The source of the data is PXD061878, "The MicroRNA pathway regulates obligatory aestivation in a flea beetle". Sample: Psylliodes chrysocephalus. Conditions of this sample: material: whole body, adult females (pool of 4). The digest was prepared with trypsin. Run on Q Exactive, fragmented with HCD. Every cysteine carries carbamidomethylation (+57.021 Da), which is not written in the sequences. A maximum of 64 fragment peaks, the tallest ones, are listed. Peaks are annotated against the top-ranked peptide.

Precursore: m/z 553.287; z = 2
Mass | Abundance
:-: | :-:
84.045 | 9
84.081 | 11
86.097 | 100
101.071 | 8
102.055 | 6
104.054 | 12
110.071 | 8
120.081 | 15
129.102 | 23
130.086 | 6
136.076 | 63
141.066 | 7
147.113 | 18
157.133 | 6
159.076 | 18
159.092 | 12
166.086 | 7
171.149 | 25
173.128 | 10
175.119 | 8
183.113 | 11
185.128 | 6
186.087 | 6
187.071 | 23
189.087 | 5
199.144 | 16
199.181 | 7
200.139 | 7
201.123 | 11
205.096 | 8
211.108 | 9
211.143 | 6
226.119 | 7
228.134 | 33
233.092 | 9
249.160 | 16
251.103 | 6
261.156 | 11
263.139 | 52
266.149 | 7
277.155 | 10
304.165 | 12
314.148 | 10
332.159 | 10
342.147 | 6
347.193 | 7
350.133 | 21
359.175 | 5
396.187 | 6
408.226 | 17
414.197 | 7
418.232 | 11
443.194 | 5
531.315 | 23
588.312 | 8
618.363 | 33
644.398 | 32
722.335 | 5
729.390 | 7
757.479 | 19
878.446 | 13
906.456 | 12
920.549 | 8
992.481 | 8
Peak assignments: 84.045 [E-18 immonium]; 84.081 [K-17 immonium]; 86.097 [L/I immonium]; 102.055 [E immonium]; 104.054 [M immonium]; 120.081 [F immonium]; 129.102 [y1-18]; 130.086 [y1-17]; 147.113 [y1]; 200.139 [a2]; 211.108 [b2-17]; 228.134 [b2]; 261.156 [y2]; 342.147 [b3-17]; 359.175 [b3]; 408.226 [y3]; 618.363 [y5]; 729.390 [y6-18]; 878.446 [y7]; 992.481 [y8]
First choice: INMEPIFNK (firm)
PTMs: none
Theoretical neutral mass: 1104.5638 Da
Matched intensity: 38%
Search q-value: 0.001
Protein: Activator of Hsp90 ATPase AHSA1-like N-terminal domain-containing protein (PSYICH_LOCUS10457, A0A9P0D0A2)
Protein positions: 191-199
Probably mixed in: GEYLILAAEK, charge 2, m/z 553.81; its peaks: 187.071 [b2]; 347.193 [y3]; 350.133 [b3]; 418.232 [y4]; 531.315 [y5]; 644.398 [y6]; 757.479 [y7]; 920.549 [y8]